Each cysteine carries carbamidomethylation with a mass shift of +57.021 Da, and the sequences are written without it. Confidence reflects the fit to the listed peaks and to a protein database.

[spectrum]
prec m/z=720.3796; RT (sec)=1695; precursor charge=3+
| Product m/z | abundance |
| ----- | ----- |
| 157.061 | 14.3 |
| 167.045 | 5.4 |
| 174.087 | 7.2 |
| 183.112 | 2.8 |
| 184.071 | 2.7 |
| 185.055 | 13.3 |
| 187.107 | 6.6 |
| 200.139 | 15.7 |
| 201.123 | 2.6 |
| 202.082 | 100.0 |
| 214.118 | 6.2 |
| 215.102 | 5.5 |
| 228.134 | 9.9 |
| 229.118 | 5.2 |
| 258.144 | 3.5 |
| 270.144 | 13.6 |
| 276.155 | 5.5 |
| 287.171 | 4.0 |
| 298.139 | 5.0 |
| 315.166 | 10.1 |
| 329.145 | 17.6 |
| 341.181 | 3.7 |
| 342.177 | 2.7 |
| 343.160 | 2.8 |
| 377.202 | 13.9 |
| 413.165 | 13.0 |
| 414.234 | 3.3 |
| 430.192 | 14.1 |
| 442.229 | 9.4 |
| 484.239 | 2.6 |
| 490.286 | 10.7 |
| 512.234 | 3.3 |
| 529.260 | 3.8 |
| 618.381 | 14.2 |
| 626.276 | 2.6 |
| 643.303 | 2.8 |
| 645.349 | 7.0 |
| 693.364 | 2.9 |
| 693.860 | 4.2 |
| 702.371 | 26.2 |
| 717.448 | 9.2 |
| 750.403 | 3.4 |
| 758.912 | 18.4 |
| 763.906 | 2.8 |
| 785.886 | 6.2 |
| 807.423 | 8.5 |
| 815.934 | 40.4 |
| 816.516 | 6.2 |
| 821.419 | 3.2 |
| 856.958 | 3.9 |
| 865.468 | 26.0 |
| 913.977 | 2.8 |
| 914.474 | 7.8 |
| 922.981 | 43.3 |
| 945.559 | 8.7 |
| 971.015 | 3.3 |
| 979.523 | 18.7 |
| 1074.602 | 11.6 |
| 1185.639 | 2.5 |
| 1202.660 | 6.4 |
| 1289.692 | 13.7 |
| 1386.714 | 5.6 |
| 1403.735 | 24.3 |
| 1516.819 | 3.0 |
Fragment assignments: y2 (276.155) | y3 (377.202) | y4 (490.286) | y5 (618.381) | y6 (717.448) | y7 (816.516) | y8 (945.559) | y9 (1074.602) | y10 (1202.660) | y11 (1289.692) | y11++ (645.349) | y12 (1403.735) | y12++ (702.371) | y13 (1516.819) | y13++ (758.912) | y14++ (815.934) | y15++ (865.468) | y16++ (922.981) | y17++ (979.523) | b2 (202.082) | b3 (315.166) | b4 (430.192) | b5 (529.260) | b6 (643.303) | y2-H2O (258.144) | y10-NH3 (1185.639) | y12-NH3 (1386.714) | y12-H2O++ (693.364) | y12-NH3++ (693.860) | y13-NH3++ (750.403) | y14-NH3++ (807.423) | y15-NH3++ (856.958) | y16-H2O++ (913.977) | y16-NH3++ (914.474) | y17-NH3++ (971.015) | b2-H2O (184.071) | b2-NH3 (185.055) | b3-NH3 (298.139) | b4-NH3 (413.165) | b5-NH3 (512.234) | b6-NH3 (626.276) | a2 (174.087) | a3 (287.171) | internal DV-CO (187.107) | internal NI-CO (200.139) | internal ID-CO (201.123) | internal VN (214.118) | internal DV (215.102) | internal NI (228.134) | internal ID (229.118) | internal DVN (329.145) | internal NIN (342.177) | internal NID (343.160) | internal NIDV (442.229)
Proposed peptides: {"SNIDVNINSQEEVVKLTEK": "high"}
PTMs: none
Monoisotopic mass: 2158.1117 Da
Bonds covered: 16 of 18
Neutral mass: 2158.117 Da
Residues whose order the peaks leave open: S1-N2, E18-K19

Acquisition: The origin of the sample is Homo sapiens. The protease used was trypsin. Which fragmentation method? HCD.